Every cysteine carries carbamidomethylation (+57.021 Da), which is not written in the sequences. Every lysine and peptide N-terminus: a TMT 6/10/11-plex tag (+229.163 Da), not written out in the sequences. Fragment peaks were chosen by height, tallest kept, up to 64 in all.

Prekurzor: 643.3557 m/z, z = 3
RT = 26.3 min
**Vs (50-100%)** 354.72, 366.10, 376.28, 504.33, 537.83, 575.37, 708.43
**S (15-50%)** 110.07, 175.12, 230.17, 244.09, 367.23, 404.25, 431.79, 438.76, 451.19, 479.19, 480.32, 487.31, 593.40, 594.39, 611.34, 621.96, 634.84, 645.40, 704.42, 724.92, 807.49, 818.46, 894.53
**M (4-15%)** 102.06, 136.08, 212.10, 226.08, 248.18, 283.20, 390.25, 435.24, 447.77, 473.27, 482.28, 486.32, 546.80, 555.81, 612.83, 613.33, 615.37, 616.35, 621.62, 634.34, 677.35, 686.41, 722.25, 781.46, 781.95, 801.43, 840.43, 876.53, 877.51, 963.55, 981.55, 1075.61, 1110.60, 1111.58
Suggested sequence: HLIDVSSENEAQK
Probability correct: 99%
Also possible: nothing close
Mods: only the fixed ones | Chemical formula: C77[13C]8H140N20[15N]2O28 | Monoisotopic mass: 1927.0417 Da | Explained intensity: 60% | Cleavages seen: 11 of 12 | Precursor neutral mass: 1927.045 Da | Order not shown by the fragments: N9-E10
Ion assignments: 376.28 y1 | 504.33 y2 | 575.37 y3 | 818.46 y5 | 367.23 b1 | 480.32 b2 | 593.40 b3 | 708.43 b4 | 354.72 b4++ | 807.49 b5 | 404.25 b5++ | 894.53 b6 | 447.77 b6++ | 981.55 b7 | 1110.60 b8 | 555.81 b8++ | 677.35 b10++ | 486.32 y2-H2O | 487.31 y2-NH3 | 686.41 y4-H2O | 801.43 y5-NH3 | 438.76 b6-H2O++ | 963.55 b7-H2O | 482.28 b7-H2O++ | 546.80 b8-H2O++ | 226.08 int EN-H2O | 244.09 int EN | 102.06 imm E | 110.07 imm H | 230.17 tag ion

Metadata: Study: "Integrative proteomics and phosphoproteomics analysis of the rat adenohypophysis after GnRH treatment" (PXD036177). The sample is from Rattus norvegicus. The sample: material: adenohypophysis; multiplexed conditions: negative control and GnRH (gonadorelin) treated. Proteins were subjected to digestion with trypsin. Mass spectrometer: Q Exactive HF. Fragmentation method: HCD.